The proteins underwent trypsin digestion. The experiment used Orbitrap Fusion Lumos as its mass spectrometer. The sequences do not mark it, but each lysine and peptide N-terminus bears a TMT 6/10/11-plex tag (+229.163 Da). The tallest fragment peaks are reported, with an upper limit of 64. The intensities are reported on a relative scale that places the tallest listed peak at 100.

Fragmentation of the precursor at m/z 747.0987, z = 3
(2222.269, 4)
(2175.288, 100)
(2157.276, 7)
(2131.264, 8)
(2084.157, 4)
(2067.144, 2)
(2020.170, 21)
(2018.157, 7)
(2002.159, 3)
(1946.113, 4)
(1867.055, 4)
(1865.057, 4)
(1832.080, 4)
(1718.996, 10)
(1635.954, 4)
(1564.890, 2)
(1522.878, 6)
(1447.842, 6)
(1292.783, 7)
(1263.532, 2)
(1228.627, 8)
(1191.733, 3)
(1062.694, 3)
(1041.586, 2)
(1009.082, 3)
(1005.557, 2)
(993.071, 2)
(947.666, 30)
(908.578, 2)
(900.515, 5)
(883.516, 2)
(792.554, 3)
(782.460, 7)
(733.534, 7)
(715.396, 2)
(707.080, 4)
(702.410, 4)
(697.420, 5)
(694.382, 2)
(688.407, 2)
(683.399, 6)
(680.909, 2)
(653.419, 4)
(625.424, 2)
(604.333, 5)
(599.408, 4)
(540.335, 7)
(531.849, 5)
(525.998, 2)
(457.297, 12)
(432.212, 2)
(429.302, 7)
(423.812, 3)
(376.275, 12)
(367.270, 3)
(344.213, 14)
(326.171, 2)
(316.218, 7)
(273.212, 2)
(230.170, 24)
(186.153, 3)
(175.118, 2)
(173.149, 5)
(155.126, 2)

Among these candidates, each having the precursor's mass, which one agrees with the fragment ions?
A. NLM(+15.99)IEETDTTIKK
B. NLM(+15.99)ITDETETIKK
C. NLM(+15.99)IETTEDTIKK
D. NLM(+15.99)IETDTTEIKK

C fits best. Matches (b and y ions) = 11 for A, 10 for B, 15 for C and 11 for D.

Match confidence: almost certain, 99%
Peak assignments: 947.666 y4 | 230.170 intact tag | 344.213 b1 | 376.275 y1 | 457.297 b2 | 1718.996 y11-CH4SO | 1228.627 b9-CH4SO | 429.302 a2 | 1292.783 y7 | 782.460 b5-CH4SO | 540.335 b3-CH4SO | 733.534 y2 | 316.218 a1 | 1522.878 y9 | 697.420 y8^2 | 604.333 b3 | 531.849 y5^2 | 1832.080 y12-CH4SO | 653.419 b4-CH4SO | 1635.954 y10 | 1191.733 y6 | 423.812 y3^2 | 1062.694 y5 | 367.270 y2^2 | 688.407 y8-H2O^2